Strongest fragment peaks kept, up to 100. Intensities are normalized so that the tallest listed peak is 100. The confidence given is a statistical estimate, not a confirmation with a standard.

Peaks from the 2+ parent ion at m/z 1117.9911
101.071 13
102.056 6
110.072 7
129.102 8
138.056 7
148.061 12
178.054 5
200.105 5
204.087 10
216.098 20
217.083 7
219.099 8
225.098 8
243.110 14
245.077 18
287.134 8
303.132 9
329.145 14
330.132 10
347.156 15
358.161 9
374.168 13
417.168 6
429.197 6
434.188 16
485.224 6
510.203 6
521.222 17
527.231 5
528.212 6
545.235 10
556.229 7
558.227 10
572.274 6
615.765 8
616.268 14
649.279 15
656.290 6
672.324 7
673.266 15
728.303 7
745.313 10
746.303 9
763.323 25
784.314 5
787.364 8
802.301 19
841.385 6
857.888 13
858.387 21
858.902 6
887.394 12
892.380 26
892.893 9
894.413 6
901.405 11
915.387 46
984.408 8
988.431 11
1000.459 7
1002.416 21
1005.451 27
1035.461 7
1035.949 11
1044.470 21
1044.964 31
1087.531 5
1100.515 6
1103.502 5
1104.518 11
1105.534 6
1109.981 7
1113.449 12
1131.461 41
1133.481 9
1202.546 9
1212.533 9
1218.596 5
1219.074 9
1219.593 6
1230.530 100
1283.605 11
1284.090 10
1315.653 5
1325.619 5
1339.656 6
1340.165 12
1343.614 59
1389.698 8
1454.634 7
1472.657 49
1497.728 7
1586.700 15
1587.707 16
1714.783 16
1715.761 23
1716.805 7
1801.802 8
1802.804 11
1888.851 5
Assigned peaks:
y1 +E	148.061
y2 +A	219.099
y3 +Q	347.156
y4 +S	434.188
y5 +S	521.222
y6 +Q	649.279
y7 +N	763.323
y9 +LE	1005.451
y10 +V	1104.518
b2 +HS	225.098
b5 +GFE	558.227
b6 +D	673.266
b7 +E	802.301
b8 +L	915.387
b9 +S	1002.416
b10 +E	1131.461
b11 +V	1230.530
b11^2	615.765
b12 +L	1343.614
b13 +E	1472.657
b14 +N	1586.700
b15^2 +Q	857.888
b16 +S	1801.802
b16^2	901.405
b19^2 +SQA	1044.470
y3-H2O	329.145
y3-NH3	330.132
y4-NH3	417.168
y7-H2O	745.313
y7-NH3	746.303
y9-NH3	988.431
b9-H2O	984.408
b10-H2O	1113.449
b11-H2O	1212.533
b12-H2O	1325.619
b13-H2O	1454.634
b16-NH3^2	892.893
b19-H2O^2	1035.461
b19-NH3^2	1035.949
a8	887.394
int QA	200.105
int QS	216.098
int SE	217.083
int NQ	243.110
int ED	245.077
int SQA	287.134
int QSS	303.132
int DEL	358.161
int SSQA	374.168
Q immonium	101.071
E immonium	102.056
H immonium	110.072
b15^2 isotope	858.387
b19^2 isotope	1044.964
b14 isotope	1587.707
b16 isotope	1802.804
Proposed peptides:
* HSGFEDELSEVLENQSSQAE 0.99
Formula: C92H139N25O40 | Calculated monoisotopic mass: 2233.9611 Da | Precursor error: +2.9 ppm | Share of listed intensity explained: 72% | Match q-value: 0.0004 | Species: Homo sapiens | Measured neutral mass: 2233.968 Da | Peptide ends: one end was not made by the enzyme | Order not shown by the fragments: H1-S2, G3-E5

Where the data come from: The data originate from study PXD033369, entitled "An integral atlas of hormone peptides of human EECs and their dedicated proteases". Source species: Homo sapiens. Human ileum-derived organoids with doxycycline-inducible NEUROG3 were differentiated into enteroendocrine cells to study prohormone processing. CRISPR-Cas9 knockouts of hormone-processing proteases (PCSK1, PCSK2, PCSK1/PCSK2, CPE, CPB1 and others) were compared with parental and wild-type sibling clones by peptidomics of intracellular lysates and stimulated secretomes, in technical triplicates. Conditions of this sample: genotype: wild type. Digestion enzyme: trypsin. Data were collected on Orbitrap Exploris 480.